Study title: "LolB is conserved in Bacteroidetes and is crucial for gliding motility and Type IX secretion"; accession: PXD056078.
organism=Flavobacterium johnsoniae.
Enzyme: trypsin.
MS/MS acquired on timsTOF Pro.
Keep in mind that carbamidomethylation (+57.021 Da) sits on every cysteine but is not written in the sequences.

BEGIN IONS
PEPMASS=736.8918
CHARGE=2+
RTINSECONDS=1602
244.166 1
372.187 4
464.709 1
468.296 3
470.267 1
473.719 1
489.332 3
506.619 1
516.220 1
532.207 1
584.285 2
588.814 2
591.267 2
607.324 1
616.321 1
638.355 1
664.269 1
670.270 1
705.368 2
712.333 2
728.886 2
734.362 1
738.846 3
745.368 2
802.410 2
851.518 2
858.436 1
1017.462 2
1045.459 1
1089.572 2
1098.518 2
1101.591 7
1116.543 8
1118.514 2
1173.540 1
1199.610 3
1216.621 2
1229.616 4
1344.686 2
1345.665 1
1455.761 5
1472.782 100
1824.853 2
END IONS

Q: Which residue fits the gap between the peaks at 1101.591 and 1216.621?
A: Peak-to-peak difference 115.030; matches aspartate (D), residue mass 115.027.

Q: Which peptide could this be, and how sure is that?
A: KQDPDGAYAAVIPK (very strong, 99%)

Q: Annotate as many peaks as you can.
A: 244.166 (y2), 1101.591 (y11), 1216.621 (y12), 1344.686 (y13), 372.187 (b3), 712.333 (b7), 473.719 (b9^2), 1017.462 (b10), 1116.543 (b11), 1229.616 (b12), 1199.610 (y12-17), 464.709 (b9-18^2), 1098.518 (b11-18), 1472.782 (precursor)